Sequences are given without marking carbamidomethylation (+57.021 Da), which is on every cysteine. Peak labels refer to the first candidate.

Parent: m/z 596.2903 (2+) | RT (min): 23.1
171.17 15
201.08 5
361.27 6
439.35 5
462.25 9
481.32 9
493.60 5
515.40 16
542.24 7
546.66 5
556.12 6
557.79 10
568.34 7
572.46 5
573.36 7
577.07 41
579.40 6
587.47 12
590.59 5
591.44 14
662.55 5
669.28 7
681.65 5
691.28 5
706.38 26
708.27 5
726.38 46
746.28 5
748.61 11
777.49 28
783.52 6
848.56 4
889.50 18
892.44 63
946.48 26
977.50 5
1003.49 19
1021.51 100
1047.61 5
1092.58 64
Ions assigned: [(361.27, "y3 +TLK"), (462.25, "y4 +T"), (591.44, "y5 +E"), (706.38, "y6 +D"), (777.49, "y7 +A"), (892.44, "y8 +D"), (1021.51, "y9 +E"), (1092.58, "y10 +A"), (171.17, "b2 +VA"), (1003.49, "y9-18"), (587.47, "p-18^2")]
Best hit: VAEDADETTLK, probability 99%
PTMs: none
Molecular formula: C49H82N12O22
Theoretical neutral mass: 1190.5667 Da
Mass error: -0.5 ppm
Cleavages seen: 8 of 10
Observed mass: 1190.566 Da

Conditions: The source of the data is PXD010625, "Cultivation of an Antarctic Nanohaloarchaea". Experimental condition: run type: fraction series; organism: Candidatus Nanohaloarchaeum antarcticus with Halorubrum lacusprofundi (enrichment co-culture); material: cells (whole cell protein extract); extract: SDS-PAGE gel slice, in-gel trypsin digest; fraction: gel slice 95-175 kDa. Proteins were digested with trypsin. Instrument = Orbitrap Fusion Lumos. Low-resolution MS/MS; allow 0.5 m/z on fragment masses.